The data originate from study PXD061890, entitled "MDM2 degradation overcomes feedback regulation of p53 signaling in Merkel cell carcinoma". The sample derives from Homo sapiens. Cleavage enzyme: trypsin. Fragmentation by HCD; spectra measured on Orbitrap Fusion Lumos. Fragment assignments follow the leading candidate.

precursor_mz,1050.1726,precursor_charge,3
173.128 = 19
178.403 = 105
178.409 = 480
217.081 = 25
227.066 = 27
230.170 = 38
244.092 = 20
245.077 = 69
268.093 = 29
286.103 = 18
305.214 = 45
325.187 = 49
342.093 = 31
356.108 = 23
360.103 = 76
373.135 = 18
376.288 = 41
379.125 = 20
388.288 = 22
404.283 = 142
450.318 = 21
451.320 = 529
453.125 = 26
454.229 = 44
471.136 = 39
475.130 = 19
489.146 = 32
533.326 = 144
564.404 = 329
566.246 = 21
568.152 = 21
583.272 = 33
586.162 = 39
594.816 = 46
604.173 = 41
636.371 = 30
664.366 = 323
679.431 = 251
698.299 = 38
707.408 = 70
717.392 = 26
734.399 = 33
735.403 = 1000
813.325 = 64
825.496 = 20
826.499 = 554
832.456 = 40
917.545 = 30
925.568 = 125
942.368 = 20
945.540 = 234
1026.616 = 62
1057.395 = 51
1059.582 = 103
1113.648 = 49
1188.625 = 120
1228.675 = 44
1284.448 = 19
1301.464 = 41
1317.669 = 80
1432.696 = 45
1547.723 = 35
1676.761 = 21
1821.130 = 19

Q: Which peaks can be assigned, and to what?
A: 451.320 is y1 +K[TMTpro] | 564.404 is y2 +I | 679.431 is y3 +D | 826.499 is y4 +F | 925.568 is y5 +V | 1026.616 is y6 +T | 1113.648 is y7 +S | 1228.675 is y8 +D | 404.283 is b1 +[TMTpro]-V | 533.326 is b2 +E | 664.366 is b3 +M | 735.403 is b4 +A | 832.456 is b5 +P | 945.540 is b6 +L | 1059.582 is b7 +N | 1188.625 is b8 +E | 1317.669 is b9 +E | 1432.696 is b10 +D | 1547.723 is b11 +D | 1676.761 is b12 +E | 717.392 is b4-H2O | 376.288 is a1 | 636.371 is a3 | 707.408 is a4 | 917.545 is a6 | 217.081 is int ED-CO | 227.066 is int ED-H2O | 244.092 is int NE | 245.077 is int ED | 325.187 is int PLN | 342.093 is int EDD-H2O | 360.103 is int EDD | 373.135 is int NEE | 454.229 is int PLNE | 475.130 is int DDED | 489.146 is int EEDD | 583.272 is int PLNEE | 698.299 is int PLNEED | 305.214 is whole tag

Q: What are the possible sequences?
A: [TMTpro]-VEMAPLNEEDDEDEDSTVFDIK[TMTpro]
Match probability: 99%

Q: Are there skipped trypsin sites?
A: No.

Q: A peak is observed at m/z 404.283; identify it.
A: The signal at m/z 404.283 corresponds to b1, namely the first residue (V), charge 1+.